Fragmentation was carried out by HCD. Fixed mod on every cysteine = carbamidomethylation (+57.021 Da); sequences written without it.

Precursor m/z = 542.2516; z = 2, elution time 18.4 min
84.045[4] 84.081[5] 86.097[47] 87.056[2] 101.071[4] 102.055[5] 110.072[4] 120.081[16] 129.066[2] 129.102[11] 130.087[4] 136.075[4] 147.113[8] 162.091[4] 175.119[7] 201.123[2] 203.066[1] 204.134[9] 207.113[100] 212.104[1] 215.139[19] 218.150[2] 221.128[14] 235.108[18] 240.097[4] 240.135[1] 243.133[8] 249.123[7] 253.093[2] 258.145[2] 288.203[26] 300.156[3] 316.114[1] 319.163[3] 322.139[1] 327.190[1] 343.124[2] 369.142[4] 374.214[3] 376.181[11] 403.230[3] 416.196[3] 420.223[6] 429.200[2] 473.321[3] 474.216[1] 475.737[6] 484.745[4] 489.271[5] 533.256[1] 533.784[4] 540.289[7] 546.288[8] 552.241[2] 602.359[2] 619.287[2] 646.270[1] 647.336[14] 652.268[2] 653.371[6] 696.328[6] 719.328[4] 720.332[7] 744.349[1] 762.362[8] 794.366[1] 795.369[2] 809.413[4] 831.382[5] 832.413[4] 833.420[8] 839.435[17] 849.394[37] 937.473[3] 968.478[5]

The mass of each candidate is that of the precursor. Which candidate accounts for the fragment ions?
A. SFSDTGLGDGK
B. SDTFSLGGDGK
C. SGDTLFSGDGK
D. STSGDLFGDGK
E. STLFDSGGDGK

Answer: A
The number of matched b and y ions is 11 for A, 6 for B, 5 for C, 4 for D and 4 for E.

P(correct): 0.99
Peak identities:
84.081 immonium K-NH3
86.097 immonium L/I
120.081 immonium F
129.102 y1-H2O
130.087 y1-NH3
147.113 y1
203.066 internal SD
204.134 y2
207.113 a2
235.108 b2
319.163 y3
322.139 b3
376.181 y4
416.196 y9-H2O²⁺
489.271 y5
546.288 y6
647.336 y7
744.349 y8-H2O
762.362 y8
831.382 y9-H2O
849.394 y9